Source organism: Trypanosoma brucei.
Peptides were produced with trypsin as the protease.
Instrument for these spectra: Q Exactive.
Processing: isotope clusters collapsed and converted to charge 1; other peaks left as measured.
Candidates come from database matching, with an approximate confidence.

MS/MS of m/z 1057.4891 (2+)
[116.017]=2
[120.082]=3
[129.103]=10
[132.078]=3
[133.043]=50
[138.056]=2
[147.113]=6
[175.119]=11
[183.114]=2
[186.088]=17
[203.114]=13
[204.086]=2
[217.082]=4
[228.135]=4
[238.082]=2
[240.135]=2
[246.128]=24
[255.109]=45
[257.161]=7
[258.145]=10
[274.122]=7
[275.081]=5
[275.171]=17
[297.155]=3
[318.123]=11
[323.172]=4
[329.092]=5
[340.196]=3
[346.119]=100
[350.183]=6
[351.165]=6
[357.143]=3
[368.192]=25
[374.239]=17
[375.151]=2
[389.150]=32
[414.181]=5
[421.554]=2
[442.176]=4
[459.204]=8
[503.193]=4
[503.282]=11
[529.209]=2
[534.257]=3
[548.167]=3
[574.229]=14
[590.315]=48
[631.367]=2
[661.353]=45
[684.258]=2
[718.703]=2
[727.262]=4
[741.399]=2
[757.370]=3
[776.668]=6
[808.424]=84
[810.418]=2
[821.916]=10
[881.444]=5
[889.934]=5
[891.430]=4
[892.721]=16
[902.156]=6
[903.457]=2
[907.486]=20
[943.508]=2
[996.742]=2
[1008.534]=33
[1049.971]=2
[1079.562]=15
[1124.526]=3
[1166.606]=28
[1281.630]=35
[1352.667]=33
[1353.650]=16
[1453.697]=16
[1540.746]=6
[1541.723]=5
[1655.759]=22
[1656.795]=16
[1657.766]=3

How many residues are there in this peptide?
It has 20 residues.

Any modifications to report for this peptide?
Yes, as follows: carbamidomethylation on C3.

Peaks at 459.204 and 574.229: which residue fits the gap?
They sit 115.025 apart, and that matches aspartate (D) (residue mass 115.027).

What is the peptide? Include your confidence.
* ANC(cam)IDSTADSATVFASEVQK | 99%

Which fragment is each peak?
* 147.113 = y1
* 275.171 = y2
* 374.239 = y3
* 503.282 = y4
* 590.315 = y5
* 661.353 = y6
* 808.424 = y7
* 907.486 = y8
* 1008.534 = y9
* 1079.562 = y10
* 1166.606 = y11
* 1281.630 = y12
* 1352.667 = y13
* 1540.746 = y15
* 1655.759 = y16
* 186.088 = b2
* 346.119 = b3
* 459.204 = b4
* 574.229 = b5
* 129.103 = y1-18
* 257.161 = y2-18
* 258.145 = y2-17
* 329.092 = b3-17
* 442.176 = b4-17
* 318.123 = a3
* 217.082 = internal-SE
* 228.135 = internal-VQ
* 246.128 = internal-C(cam)I-28
* 274.122 = internal-C(cam)I
* 275.081 = internal-NC(cam)
* 375.151 = internal-DSTA
* 389.150 = internal-C(cam)ID
* 503.193 = internal-NC(cam)ID
* 120.082 = imm F
* 133.043 = imm C(cam)

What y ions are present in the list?
y1, y2, y3, y4, y5, y6, y7, y8, y9, y10, y11, y12, y13, y15 and y16.

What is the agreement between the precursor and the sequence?
The calculated value is m/z 1057.4890, and the resulting error is +0.1 ppm.

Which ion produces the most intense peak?
mz=346.119; ion=b3; description=the first 3 residues (ANC), charge 1+

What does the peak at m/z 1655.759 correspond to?
Peak at m/z 1655.759, assigned y16: the last 16 residues (DSTADSATVFASEVQK), charge 1+.